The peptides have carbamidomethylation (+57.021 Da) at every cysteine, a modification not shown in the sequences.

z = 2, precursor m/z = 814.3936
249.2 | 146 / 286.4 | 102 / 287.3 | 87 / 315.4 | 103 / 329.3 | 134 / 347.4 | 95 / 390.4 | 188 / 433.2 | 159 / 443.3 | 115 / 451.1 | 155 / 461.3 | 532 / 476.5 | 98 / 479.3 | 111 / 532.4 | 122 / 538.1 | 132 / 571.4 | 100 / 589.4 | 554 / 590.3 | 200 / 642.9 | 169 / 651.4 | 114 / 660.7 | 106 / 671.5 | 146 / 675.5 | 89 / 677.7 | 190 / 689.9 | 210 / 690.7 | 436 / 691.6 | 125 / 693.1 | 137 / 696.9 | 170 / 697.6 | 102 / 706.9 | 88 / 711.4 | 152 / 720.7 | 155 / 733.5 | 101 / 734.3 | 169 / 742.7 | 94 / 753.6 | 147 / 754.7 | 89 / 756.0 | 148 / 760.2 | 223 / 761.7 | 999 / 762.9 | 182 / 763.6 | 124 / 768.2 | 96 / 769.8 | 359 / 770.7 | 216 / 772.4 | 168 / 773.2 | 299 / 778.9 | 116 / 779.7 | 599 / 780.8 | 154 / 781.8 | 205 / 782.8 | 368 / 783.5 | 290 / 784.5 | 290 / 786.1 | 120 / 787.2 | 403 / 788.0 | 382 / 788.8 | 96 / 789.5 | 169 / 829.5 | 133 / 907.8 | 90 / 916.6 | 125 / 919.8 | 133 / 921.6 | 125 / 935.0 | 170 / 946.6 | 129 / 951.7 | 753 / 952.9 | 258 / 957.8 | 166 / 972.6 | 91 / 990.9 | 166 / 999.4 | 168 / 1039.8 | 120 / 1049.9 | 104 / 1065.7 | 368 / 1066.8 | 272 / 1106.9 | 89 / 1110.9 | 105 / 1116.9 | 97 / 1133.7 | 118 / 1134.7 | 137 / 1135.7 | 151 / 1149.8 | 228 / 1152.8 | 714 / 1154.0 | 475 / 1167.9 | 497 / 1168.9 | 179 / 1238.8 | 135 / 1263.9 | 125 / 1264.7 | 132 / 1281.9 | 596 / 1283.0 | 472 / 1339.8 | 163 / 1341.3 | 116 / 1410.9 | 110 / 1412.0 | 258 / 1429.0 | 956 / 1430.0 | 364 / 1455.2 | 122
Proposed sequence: AKFESNFNTQATNR (almost certain)
PTMs: none
Theoretical neutral mass: 1626.7750 Da
Error: -1.5 ppm
Explained intensity: 40%
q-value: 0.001
Protein: Lysozyme C (LYZ, P00698)
Species: Gallus gallus
Fragment matches:
b3-H2O	329.3
b3	347.4
y3	390.4
y4	461.3
b4	476.5
y5	589.4
y5 isotope	590.3
y6	690.7
y6 isotope	691.6
b8-NH3	921.6
y8	951.7
b9	1039.8
y9	1065.7
y9 isotope	1066.8
b10-H2O	1149.8
y10	1152.8
y10 isotope	1154.0
b10	1167.9
b10 isotope	1168.9
b11	1238.8
y11	1281.9
y11 isotope	1283.0
b12	1339.8
y12	1429.0
y12 isotope	1430.0

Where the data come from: Sample origin: Gallus gallus. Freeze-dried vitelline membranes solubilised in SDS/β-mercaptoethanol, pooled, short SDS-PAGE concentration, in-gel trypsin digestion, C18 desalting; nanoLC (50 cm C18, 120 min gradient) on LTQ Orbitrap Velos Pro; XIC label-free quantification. Protease for the digest: trypsin. Analysis was carried out on LTQ Orbitrap Velos. Low-resolution MS/MS; allow 0.5 m/z on fragment masses.